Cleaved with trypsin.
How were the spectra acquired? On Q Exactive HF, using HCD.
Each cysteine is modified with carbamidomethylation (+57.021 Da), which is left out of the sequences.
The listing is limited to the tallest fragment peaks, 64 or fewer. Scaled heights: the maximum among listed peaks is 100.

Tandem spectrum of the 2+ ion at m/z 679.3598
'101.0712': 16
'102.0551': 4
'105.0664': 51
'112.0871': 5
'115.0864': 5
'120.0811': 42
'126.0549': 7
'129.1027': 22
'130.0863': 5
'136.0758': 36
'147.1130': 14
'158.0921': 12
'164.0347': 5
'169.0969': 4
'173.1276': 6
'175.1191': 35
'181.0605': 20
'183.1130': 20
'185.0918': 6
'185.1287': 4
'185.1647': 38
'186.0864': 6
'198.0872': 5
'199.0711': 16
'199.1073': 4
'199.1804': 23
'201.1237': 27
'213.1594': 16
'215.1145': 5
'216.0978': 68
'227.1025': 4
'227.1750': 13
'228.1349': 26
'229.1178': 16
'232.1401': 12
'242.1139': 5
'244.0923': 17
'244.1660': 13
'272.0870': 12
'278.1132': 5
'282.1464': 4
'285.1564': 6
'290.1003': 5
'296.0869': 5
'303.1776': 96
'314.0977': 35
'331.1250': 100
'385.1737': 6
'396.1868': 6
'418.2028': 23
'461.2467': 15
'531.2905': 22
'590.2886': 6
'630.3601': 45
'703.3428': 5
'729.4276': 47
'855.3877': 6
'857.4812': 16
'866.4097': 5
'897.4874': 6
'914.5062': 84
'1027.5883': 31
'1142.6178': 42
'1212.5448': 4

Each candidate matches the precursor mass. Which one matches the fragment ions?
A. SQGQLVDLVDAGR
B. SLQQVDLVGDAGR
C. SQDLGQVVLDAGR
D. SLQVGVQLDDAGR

C, SQDLGQVVLDAGR.

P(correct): 0.99
Identified fragments:
101.0712  imm. Q
112.0871  imm. R-NH3
158.0921  y1-NH3
175.1191  y1
185.1647  internal VL-CO
186.0864  internal GQ
198.0872  b2-H2O
199.0711  b2-NH3
201.1237  internal DL-CO
213.1594  internal VL
215.1145  y2-NH3
216.0978  b2
228.1349  internal QV
229.1178  internal DL
232.1401  y2
244.0923  internal QD
285.1564  internal GQV
303.1776  y3
314.0977  b3-NH3
331.1250  b3
418.2028  y4
531.2905  y5
630.3601  y6
729.4276  y7
857.4812  y8
897.4874  y9-NH3
914.5062  y9
1027.5883  y10
1142.6178  y11